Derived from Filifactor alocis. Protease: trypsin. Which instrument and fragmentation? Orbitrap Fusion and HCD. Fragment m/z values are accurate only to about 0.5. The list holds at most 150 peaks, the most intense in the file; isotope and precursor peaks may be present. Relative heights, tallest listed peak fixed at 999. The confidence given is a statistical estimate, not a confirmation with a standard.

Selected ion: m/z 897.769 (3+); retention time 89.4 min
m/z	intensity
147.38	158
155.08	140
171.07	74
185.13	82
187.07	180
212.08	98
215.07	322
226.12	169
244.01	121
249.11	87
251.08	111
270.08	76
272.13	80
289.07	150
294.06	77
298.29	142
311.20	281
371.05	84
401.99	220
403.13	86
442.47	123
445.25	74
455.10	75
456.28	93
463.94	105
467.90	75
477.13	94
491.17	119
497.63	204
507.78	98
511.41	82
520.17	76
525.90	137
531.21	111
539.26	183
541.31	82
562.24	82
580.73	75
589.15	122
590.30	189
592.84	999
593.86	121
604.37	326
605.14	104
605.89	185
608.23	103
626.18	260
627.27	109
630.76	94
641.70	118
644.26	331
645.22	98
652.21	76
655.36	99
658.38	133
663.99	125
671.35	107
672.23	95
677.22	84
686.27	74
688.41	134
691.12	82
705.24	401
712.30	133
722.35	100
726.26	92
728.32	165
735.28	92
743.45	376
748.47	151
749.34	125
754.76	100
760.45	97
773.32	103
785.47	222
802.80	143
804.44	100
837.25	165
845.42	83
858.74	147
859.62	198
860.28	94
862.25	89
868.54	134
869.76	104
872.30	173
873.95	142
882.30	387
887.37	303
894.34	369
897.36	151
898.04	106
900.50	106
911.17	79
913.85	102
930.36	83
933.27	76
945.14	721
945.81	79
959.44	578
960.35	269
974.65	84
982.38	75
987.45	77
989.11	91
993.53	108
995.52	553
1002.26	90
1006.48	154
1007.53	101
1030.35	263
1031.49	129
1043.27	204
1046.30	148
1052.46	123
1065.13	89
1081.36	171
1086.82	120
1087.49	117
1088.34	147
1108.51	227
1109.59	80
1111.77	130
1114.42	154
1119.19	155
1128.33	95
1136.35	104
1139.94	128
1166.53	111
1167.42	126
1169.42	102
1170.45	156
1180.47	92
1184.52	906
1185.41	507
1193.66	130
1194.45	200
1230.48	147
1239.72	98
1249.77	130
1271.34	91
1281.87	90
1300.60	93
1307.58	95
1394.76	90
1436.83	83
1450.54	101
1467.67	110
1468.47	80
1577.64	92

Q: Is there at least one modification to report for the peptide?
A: Negative.

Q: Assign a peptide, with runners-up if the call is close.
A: DYPNVTITPIDYDPGASEVNQINR (confidence 0.99)

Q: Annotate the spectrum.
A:
592.84	y11^2
1184.52	y11
945.14	y17^2
959.44	y8
1185.41	y11 M+1
743.45	y6
894.34	y16^2
644.26	y5
887.37	b8-NH3
960.35	y8 M+1
1030.35	y9
872.30	y7
1081.36	b20^2
1114.42	b10
289.07	y2
802.80	b14^2
1031.49	y9 M+1
589.15	b5
1087.49	y10
251.08	a2
1166.53	y11-H2O
645.22	y5 M+1
1577.64	y14
272.13	y2-NH3

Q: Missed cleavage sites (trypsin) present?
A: Zero missed sites.

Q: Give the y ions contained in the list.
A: y2, y5, y6, y7, y8, y9, y10, y11, y14, y16 and y17.